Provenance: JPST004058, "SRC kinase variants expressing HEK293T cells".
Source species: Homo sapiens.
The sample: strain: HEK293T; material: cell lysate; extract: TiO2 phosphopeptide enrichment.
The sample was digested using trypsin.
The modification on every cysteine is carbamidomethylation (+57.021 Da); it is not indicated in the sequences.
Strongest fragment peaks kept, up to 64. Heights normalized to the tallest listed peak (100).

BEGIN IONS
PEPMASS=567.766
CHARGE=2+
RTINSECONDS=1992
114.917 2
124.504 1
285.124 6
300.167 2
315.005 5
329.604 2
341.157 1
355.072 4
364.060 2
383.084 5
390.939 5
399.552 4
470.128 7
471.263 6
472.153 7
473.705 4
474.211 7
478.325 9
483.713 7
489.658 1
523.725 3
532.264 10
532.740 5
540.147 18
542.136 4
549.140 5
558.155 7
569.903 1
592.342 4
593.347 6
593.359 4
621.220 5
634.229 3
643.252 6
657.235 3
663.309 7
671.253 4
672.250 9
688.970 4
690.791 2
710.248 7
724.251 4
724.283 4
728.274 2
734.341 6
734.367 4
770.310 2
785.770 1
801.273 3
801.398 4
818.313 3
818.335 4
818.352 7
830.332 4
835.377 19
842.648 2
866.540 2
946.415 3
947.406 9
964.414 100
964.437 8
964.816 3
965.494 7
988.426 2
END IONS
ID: AVEY(+79.97)NALFK
Estimated probability: 0.99
Other contenders: n/a
Formula: C50H76N11O17P
Cleavages seen: 6 of 8
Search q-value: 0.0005
From protein: AP-1 complex subunit gamma-1 (AP1G1, O43747)
Protein's organism: Homo sapiens
Matched peaks:
472.153 → int. VEY(+79.97)
473.705 → y7-H2O²⁺
474.211 → y7-NH3²⁺
523.725 → y8-NH3²⁺
592.342 → y5
657.235 → b5
710.248 → b6-H2O
728.274 → b6
818.352 → y6-NH3
835.377 → y6
946.415 → y7-H2O
947.406 → y7-NH3
964.414 → y7
988.426 → b8